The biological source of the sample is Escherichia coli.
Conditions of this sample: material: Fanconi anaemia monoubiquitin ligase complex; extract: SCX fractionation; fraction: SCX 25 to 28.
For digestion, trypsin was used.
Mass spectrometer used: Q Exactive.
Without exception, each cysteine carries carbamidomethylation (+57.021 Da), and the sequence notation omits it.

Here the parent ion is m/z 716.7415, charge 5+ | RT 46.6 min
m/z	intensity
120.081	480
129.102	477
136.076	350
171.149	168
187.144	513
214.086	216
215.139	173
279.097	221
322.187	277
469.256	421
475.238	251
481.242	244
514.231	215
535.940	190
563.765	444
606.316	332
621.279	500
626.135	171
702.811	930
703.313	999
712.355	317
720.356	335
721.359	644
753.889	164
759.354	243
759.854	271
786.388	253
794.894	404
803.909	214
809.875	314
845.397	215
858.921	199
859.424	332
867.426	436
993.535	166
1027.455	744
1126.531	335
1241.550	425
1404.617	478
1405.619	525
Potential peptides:
- ASKKDLELGGHM[+15.9949]ASFQSSATIYDVCFNHFFR (99%)
Modified residues: oxidation on M12 | Monoisotopic mass: 3578.6711 Da | Precursor mass error: +0.0 ppm | Share of listed intensity explained: 84% | Bonds covered: 15 of 30 | Taxon: Escherichia coli | Order not shown by the fragments: A1-S14, F30-R31
Peak identities: 322.187 (y(2)); 469.256 (y(3)); 606.316 (y(4)); 720.356 (y(5)); 867.426 (y(6)); 1027.455 (y(7)); 514.231 (y(7)^2); 1126.531 (y(8)); 563.765 (y(8)^2); 1241.550 (y(9)); 621.279 (y(9)^2); 1404.617 (y(10)); 702.811 (y(10)^2); 759.354 (y(11)^2); 809.875 (y(12)^2); 845.397 (y(13)^2); 721.359 (b(14)^2); 481.242 (b(14)^3); 794.894 (b(15)^2); 858.921 (b(16)^2); 712.355 (b(14)-H2O^2); 187.144 (int. TI-CO); 215.139 (int. TI); 279.097 (int. YD); 120.081 (Imm-F); 136.076 (Imm-Y); 703.313 (y(10)^2 iso1); 759.854 (y(11)^2 iso1); 859.424 (b(16)^2 iso1); 1405.619 (y(10) iso1)